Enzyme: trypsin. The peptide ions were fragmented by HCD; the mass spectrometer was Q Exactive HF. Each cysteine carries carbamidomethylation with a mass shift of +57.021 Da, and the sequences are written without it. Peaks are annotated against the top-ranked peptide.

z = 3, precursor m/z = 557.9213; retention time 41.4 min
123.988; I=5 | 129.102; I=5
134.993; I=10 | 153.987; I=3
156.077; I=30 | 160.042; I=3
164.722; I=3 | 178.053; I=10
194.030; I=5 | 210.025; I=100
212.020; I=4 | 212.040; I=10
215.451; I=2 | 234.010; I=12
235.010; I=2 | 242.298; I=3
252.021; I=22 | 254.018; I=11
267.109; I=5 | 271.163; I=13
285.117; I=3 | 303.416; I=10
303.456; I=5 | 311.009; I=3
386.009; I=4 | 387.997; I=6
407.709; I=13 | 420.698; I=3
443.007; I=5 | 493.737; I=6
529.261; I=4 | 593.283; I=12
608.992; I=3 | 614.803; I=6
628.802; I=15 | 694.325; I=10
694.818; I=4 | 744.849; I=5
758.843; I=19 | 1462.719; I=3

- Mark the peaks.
  y1 +H: 156.08
y2 +E: 285.12
b4^2: 271.16
b7^2 +TGD: 407.71
b9^2 +GD: 493.74
b10^2 +A: 529.26
b11^2 +Q: 593.28
b12^2 +A: 628.80
b13^2 +M: 694.33
b14^2 +E: 758.84
y2-H2O: 267.11

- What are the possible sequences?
  RRLDTGDGDAQAMEH (prob. 99%)

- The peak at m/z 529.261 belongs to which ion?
  At m/z 529.261 the ion is b10^2, which denotes the first 10 residues (RRLDTGDGDA), charge 2+.

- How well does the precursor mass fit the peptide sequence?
  m/z calculated: 557.9216. Resulting error: -0.6 ppm.

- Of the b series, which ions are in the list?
  b4, b7, b9, b10, b11, b12, b13 and b14.

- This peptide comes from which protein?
  RuvB-like helicase (Dvir\GJ13482, B4LCH3), residues 468 to 482.